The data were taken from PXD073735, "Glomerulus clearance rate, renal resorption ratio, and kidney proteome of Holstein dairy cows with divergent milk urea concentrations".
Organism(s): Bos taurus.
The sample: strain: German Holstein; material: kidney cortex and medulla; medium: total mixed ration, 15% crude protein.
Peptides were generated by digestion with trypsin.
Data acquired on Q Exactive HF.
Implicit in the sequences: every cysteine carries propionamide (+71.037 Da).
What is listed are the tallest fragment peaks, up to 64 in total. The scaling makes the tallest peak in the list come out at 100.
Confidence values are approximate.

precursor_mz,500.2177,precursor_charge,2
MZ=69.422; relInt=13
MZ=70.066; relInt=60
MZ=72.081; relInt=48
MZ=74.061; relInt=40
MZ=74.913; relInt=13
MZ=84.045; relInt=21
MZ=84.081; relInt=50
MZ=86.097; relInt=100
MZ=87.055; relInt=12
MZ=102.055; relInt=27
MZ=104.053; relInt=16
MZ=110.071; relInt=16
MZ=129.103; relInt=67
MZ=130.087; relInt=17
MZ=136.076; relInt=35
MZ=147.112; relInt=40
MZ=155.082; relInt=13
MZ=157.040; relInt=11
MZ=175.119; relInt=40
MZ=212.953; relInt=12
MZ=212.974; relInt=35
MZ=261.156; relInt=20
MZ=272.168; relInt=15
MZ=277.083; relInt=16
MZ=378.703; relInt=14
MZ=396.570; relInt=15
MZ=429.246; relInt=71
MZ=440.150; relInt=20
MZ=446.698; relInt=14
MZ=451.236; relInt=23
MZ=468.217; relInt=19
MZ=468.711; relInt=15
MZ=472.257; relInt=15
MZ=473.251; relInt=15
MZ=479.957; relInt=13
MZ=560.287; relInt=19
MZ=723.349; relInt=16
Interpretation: M(ox)EYMPANK (firm)
Mods: oxidation on M1 | Molecular formula: C42H66N10O14S2 | Precursor mass error: +0.7 ppm | Matched intensity: 52% | Bond coverage: 5 of 7 | Protein match: Solute carrier family 15 member 2 (SLC15A2, A0AAA9RUG7)
Assigned peaks: {"imm. P": 70.066, "imm. E-H2O": 84.045, "imm. K-NH3": 84.081, "imm. N": 87.055, "imm. E": 102.055, "imm. M": 104.053, "y1-H2O": 129.103, "y1-NH3": 130.087, "imm. Y": 136.076, "y1": 147.112, "y2": 261.156, "b2": 277.083, "y4": 429.246, "b3": 440.150, "parent-CH4SO²⁺": 468.217, "y5": 560.287, "y6": 723.349}